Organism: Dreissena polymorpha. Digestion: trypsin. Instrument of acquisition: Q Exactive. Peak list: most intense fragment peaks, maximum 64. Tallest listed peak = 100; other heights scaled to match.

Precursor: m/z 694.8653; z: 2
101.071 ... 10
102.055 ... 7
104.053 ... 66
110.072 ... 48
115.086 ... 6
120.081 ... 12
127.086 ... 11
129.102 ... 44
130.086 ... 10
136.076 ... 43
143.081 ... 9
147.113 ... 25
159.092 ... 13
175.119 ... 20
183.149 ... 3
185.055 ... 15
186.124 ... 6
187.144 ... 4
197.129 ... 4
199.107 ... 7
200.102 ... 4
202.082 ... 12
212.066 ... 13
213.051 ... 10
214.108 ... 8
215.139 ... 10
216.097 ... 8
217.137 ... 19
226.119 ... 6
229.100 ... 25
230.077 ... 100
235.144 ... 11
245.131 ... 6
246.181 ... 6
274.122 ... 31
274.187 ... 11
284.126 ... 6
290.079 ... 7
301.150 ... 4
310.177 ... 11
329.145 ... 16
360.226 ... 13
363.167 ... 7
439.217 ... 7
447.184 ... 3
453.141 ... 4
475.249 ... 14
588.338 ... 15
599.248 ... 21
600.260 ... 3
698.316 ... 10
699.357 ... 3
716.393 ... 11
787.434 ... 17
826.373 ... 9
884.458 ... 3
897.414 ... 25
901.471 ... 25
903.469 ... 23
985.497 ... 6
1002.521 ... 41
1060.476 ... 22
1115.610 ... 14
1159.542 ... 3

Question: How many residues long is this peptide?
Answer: It has 13 residues.

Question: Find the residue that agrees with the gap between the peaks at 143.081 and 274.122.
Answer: It works out to 131.041, which fits methionine (M) (residue mass 131.040).

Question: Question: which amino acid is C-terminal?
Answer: K, lysine.

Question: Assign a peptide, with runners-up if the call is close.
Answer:
  AAMLTNAQLDNVK (0.99)

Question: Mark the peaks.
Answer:
* 101.071 = imm Q
* 104.053 = imm M
* 115.086 = a2
* 129.102 = y1-H2O
* 130.086 = y1-NH3
* 143.081 = b2
* 147.113 = y1
* 246.181 = y2
* 274.122 = b3
* 329.145 = int(DNV)
* 360.226 = y3
* 475.249 = y4
* 588.338 = y5
* 716.393 = y6
* 787.434 = y7
* 901.471 = y8
* 985.497 = y9-NH3
* 1002.521 = y9
* 1115.610 = y10

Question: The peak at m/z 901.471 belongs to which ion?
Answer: Peak at m/z 901.471, assigned y8: the last 8 residues (NAQLDNVK), charge 1+.